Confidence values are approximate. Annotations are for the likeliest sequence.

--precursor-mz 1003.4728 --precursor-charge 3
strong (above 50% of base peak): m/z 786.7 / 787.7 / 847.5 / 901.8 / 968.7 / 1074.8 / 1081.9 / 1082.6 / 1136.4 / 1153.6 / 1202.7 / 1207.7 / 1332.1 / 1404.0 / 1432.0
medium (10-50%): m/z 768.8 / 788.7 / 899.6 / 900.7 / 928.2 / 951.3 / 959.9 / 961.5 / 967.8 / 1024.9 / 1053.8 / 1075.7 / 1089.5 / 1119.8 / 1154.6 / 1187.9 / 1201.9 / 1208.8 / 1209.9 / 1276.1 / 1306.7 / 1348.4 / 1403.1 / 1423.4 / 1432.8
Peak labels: [(847.5, "y7"), (1202.7, "y10 +QNL"), (901.8, "y16^2+"), (1201.9, "y22^2+"), (1332.1, "y24^2+ +LF"), (1207.7, "b11"), (768.8, "b14^2+ +SQI"), (1024.9, "b19^2+"), (1081.9, "b20^2+ +L"), (1432.0, "b26^2+"), (1208.8, "b11 isotope")]
Candidate: SC(+57.02)VLFNC(+57.02)AALASQIAAEQNLDND(+57.02)EGLK - 0.10 or SC(+57.02)VLFNC(+57.02)AALASQIAAEQNLD(+57.02)NDEGLK - 0.10 or SC(+57.02)VLFNC(+57.02)AALASQIAAEQNLDNDE(+57.02)GLK - 0.10 or other - 0.70
Localization is not certain.

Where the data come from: Source organism: Homo sapiens. Sample details: strain: MDA-MB-231; material: cells; extract: avidin pulldown of biotinylated proteins. The sample was digested using trypsin. Analysis was carried out on LTQ Orbitrap Velos. Fragment tolerance: 0.5 m/z.